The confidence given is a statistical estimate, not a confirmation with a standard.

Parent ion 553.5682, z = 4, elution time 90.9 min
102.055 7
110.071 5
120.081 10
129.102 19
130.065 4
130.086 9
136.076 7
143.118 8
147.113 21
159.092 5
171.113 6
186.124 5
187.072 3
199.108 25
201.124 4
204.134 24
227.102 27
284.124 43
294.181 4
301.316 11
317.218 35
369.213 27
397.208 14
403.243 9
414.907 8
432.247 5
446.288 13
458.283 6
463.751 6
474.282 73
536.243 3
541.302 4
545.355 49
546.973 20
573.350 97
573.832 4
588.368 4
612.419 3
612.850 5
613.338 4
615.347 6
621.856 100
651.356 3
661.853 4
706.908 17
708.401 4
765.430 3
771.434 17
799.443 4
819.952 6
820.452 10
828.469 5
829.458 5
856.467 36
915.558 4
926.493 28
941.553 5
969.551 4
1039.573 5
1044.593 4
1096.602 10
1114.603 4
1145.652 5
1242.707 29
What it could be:
  RFVAVPEGIPTETRLLDLGK - near certain, 99%
Modifications: none | Calculated mass: 2210.2423 Da | Error: +0.6 ppm | Share of listed intensity explained: 85% | Backbone bonds with an ion: 13 of 19 | Source protein: Leucine-rich repeat and immunoglobulin-like domain-containing nogo receptor-interacting protein 1 (Lingo1, Q9D1T0) | Taxon: Mus musculus | Stretches of unproven order: R1-V3, T11-E12, T13-L16
Explained peaks:
102.055 imm(E)
120.081 imm(F)
129.102 y1-H2O
130.086 y1-NH3
143.118 internal VA-CO
147.113 y1
171.113 internal VA
186.124 y2-H2O
187.072 internal EG
199.108 internal PT
204.134 y2
227.102 internal PE
284.124 internal PEG
317.218 y3
369.213 internal GIPT
397.208 internal AVPE
403.243 b3
414.907 y11(3+)
432.247 y4
446.288 a4
458.283 y8(2+)
474.282 b4
545.355 a5
546.973 y15(3+)
573.350 b5
612.850 y11-H2O(2+)
613.338 y11-NH3(2+)
621.856 y11(2+)
706.908 y13(2+)
771.434 y14(2+)
799.443 b7
819.952 y15(2+)
820.452 y15(2+) isotope
828.469 a8
856.467 b8
915.558 y8
941.553 a9
969.551 b9
1145.652 y10
1242.707 y11

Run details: The specimen is from Mus musculus. The protease used was trypsin. How were the spectra acquired? On Q Exactive HF, using HCD.